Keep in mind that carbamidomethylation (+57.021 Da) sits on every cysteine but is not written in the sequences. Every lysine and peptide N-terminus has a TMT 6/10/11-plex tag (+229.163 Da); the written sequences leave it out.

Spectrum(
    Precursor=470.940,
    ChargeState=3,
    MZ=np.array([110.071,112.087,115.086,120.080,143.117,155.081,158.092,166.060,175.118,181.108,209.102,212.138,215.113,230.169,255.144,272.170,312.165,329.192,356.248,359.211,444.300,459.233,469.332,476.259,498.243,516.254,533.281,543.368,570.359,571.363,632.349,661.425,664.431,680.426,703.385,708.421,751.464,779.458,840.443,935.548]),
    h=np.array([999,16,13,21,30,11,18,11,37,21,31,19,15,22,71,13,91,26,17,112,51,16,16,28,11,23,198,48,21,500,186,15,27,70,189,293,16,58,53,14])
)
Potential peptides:
* EIVHAVGFGPR - high
Share of listed intensity explained: 94% | Bonds covered: 9 of 10 | Precursor neutral mass: 1409.798 Da
Fragment assignments:
ion	m/z
immonium H	110.07
immonium R-NH3	112.09
immonium F	120.08
GP internal	155.08
y1-NH3	158.09
y1	175.12
HA-CO internal	181.11
HA internal	209.10
cleaved tag	230.17
y2-NH3	255.14
y2	272.17
y3-NH3	312.17
y3	329.19
b1	359.21
a2	444.30
y4-NH3	459.23
y4	476.26
y5-NH3	516.25
y5	533.28
a3	543.37
b3	571.36
y6	632.35
a4	680.43
y7	703.39
b4	708.42
a5	751.46
b5	779.46
y8	840.44
b7	935.55

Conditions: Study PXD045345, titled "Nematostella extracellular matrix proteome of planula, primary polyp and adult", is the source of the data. Taxonomy: Nematostella vectensis. Sample conditions: material: decellularized mesoglea (extracellular matrix). enzyme=trypsin. Tandem mass spectra were obtained on Q Exactive.